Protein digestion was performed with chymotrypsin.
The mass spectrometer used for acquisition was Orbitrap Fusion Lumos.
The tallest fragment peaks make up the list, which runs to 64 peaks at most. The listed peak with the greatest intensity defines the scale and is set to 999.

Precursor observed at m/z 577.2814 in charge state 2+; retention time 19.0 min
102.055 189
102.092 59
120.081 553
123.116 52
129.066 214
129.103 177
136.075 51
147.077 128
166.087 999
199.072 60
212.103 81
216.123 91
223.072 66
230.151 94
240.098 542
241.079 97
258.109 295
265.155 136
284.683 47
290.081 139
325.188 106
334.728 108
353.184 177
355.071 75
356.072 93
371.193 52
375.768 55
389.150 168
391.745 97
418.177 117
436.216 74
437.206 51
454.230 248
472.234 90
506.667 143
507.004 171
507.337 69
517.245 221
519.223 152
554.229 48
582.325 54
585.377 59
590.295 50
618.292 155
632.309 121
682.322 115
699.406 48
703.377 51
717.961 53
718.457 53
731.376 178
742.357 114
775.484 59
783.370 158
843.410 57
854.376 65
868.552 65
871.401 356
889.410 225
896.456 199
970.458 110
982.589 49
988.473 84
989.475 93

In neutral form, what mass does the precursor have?
By the relation M = (m/z − 1.00728) × 2, M is 1152.548 Da.

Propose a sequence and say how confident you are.
EQLTKC[+57.0215]EVF, 99%

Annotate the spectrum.
102.055 → a1
120.081 → Imm-F
166.087 → y1
230.151 → internal-TK
240.098 → b2-H2O
241.079 → b2-NH3
258.109 → b2
265.155 → y2
290.081 → internal-C[+57.0215]E
353.184 → b3-H2O
371.193 → b3
389.150 → internal-C[+57.0215]EV
418.177 → internal-KC[+57.0215]E
454.230 → b4-H2O
472.234 → b4
517.245 → internal-KC[+57.0215]EV
519.223 → internal-TKC[+57.0215]E
554.229 → y4
582.325 → b5-H2O
682.322 → y5
742.357 → b6-H2O
783.370 → y6
871.401 → b7-H2O
889.410 → b7
896.456 → y7
970.458 → b8-H2O
988.473 → b8
989.475 → b8 iso1

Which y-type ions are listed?
y1, y2, y4, y5, y6 and y7.

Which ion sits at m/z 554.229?
Ion y4 is the peak at m/z 554.229: the last 4 residues (CEVF), charge 1+.

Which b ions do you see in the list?
b2, b3, b4, b7 and b8.

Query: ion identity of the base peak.
The signal at m/z 166.087 is annotated y1: the last residue (F), charge 1+.